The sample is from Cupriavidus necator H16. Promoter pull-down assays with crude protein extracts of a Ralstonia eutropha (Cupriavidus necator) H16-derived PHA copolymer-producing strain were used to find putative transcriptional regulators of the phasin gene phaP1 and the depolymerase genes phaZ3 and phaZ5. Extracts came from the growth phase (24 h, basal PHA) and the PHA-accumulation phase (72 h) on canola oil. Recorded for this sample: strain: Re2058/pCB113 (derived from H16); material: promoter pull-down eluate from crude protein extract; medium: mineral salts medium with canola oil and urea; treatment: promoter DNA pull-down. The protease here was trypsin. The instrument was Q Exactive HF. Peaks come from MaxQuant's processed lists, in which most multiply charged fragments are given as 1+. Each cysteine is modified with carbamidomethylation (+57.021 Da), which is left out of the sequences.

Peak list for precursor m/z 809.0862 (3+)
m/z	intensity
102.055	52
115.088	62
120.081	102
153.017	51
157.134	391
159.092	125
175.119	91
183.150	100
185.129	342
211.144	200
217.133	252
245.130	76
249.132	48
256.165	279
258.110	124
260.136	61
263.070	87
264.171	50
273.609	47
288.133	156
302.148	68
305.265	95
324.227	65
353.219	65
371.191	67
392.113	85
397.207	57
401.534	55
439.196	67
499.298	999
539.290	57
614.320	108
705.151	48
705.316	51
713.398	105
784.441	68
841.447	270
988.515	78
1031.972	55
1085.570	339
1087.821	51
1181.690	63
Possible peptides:
- ALAADAPLLLM[Oxidation]DEPFGAVDPINR	fairly high, 90%
Formula: C108H173N27O34S
Explained intensity: 78%
Bonds covered: 10 of 22
Source protein: Quaternary amine transport ATP-binding protein (H16_A0943, Q0KD32)
Residues: 154-176
Protein's organism: Cupriavidus necator
Observed mass: 2424.237 Da
Order not shown by the fragments: A1-L2, A4-E13, P20-N22
Peaks accounted for: 102.055 [immonium E], 120.081 [immonium F], 157.134 [a2], 175.119 [y1], 183.150 [int. PL-CO], 185.129 [b2], 211.144 [int. PL], 217.133 [int. PF-CO], 245.130 [int. PF], 256.165 [b3], 258.110 [int. AAD], 263.070 [int. M[Oxidation]D], 302.148 [int. PFG], 324.227 [int. PLL], 371.191 [int. LAAD], 392.113 [int. M[Oxidation]DE], 397.207 [int. DAPL], 499.298 [y4], 614.320 [y5], 713.398 [y6], 784.441 [y7], 841.447 [y8], 988.515 [y9], 1085.570 [y10]